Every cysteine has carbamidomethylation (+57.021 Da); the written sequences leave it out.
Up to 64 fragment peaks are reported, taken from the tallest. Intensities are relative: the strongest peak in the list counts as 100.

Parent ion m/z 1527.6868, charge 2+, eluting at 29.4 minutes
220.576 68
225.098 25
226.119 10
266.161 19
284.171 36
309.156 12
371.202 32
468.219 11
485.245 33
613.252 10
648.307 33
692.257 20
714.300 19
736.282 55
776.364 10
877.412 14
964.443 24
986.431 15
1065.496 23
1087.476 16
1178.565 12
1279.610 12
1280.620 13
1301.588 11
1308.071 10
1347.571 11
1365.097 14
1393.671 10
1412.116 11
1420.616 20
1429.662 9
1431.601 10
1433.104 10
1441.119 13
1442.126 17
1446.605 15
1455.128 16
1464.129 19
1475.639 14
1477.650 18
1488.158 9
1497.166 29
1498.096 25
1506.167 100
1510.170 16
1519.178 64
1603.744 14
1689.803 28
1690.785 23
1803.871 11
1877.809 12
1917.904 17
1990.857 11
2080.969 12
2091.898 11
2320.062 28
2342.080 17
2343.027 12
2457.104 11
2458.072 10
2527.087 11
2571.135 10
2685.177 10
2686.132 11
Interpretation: TPQNSADCTYNLSSTLTLTSTQYNSHK and a sodium ion in place of a proton (+21.982 Da), position not fixed by the fragments (low)
Observed mass: 3053.359 Da
Fragment matches:
220.576 68 n/a
225.098 25 n/a
226.119 10 n/a
266.161 19 y2-H2O+
284.171 36 y2+
309.156 12 b3-H2O+
371.202 32 y3+
468.219 11 y4-NH3+
485.245 33 y4+
613.252 10 n/a
648.307 33 y5+
692.257 20 n/a
714.300 19 n/a
736.282 55 b7+
776.364 10 y6+
877.412 14 y7+
964.443 24 y8+
986.431 15 n/a
1065.496 23 y9+
1087.476 16 n/a
1178.565 12 y10+
1279.610 12 y11+
1280.620 13 y11+ isotope
1301.588 11 n/a
1308.071 10 n/a
1347.571 11 n/a
1365.097 14 n/a
1393.671 10 n/a
1412.116 11 n/a
1420.616 20 n/a
1429.662 9 n/a
1431.601 10 n/a
1433.104 10 n/a
1441.119 13 n/a
1442.126 17 n/a
1446.605 15 n/a
1455.128 16 n/a
1464.129 19 n/a
1475.639 14 n/a
1477.650 18 n/a
1488.158 9 n/a
1497.166 29 n/a
1498.096 25 n/a
1506.167 100 n/a
1510.170 16 n/a
1519.178 64 precursor-NH3++
1603.744 14 n/a
1689.803 28 n/a
1690.785 23 n/a
1803.871 11 n/a
1877.809 12 n/a
1917.904 17 n/a
1990.857 11 n/a
2080.969 12 n/a
2091.898 11 n/a
2320.062 28 n/a
2342.080 17 n/a
2343.027 12 n/a
2457.104 11 n/a
2458.072 10 n/a
2527.087 11 n/a
2571.135 10 n/a
2685.177 10 n/a
2686.132 11 n/a

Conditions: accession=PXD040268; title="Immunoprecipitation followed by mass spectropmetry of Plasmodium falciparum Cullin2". Material from Plasmodium falciparum 3D7 was analysed. Conditions of this sample: material: asexual blood-stage parasites (saponin-isolated); extract: anti-HA immunoprecipitate. Digestion enzyme: trypsin. Spectra were recorded on Q Exactive HF using HCD fragmentation.